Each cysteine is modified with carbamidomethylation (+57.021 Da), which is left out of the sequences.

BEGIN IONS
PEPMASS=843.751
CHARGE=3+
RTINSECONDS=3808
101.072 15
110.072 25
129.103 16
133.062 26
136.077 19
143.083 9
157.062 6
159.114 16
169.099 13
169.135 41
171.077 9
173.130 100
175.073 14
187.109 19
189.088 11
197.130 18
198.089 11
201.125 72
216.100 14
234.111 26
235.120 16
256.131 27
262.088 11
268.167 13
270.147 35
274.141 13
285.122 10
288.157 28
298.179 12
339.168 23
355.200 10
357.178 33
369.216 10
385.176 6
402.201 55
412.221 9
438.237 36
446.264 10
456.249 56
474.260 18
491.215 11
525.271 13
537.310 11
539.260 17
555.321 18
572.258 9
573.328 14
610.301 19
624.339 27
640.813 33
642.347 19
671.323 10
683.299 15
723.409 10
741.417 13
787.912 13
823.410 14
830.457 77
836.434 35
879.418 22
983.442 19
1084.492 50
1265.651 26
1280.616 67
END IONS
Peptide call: SLSSVVSVTSSSQPVTCNVAHPATN - 99%
Mods: only the fixed ones; Share of listed intensity explained: 72%; Bond coverage: 13 of 24; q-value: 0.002; Peptide ends: one end was not made by the enzyme; Order not shown by the fragments: S1-L2, S4-V5, S7-Q13, P14-V15, N18-V19, P22-A23
Peak assignments:
101.072  immonium Q
110.072  immonium H
133.062  y1
157.062  SS-H2O internal
159.114  SV-CO internal
169.099  PA internal
169.135  PV-CO internal
171.077  TS-H2O internal
173.130  a2
175.073  SS internal
187.109  SV internal
189.088  TS internal
197.130  PV internal
201.125  b2
216.100  y2-H2O
234.111  y2
235.120  HP internal
256.131  SSV-H2O internal
262.088  TC internal
270.147  b3-H2O
274.141  SSV internal
288.157  b3
298.179  PVT internal
357.178  b4-H2O
385.176  y4-NH3
402.201  y4
412.221  SQPV internal
446.264  a5
456.249  b5-H2O
474.260  b5
539.260  y5
555.321  b6-H2O
572.258  PVTCN internal
573.328  b6
610.301  y6
640.813  y12 2+
642.347  b7-H2O
671.323  PVTCNV internal
741.417  b8-H2O
823.410  y8
983.442  y9
1084.492  y10
1280.616  y12

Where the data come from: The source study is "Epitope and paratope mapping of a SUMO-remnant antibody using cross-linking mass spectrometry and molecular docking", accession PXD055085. Source species: Oryctolagus sp. 'Rabbit_OD'. Conditions of this sample: material: purified SUMO-remnant antibody; treatment: cross-linked with NQTGG peptide (DSS). Digest: chymotrypsin.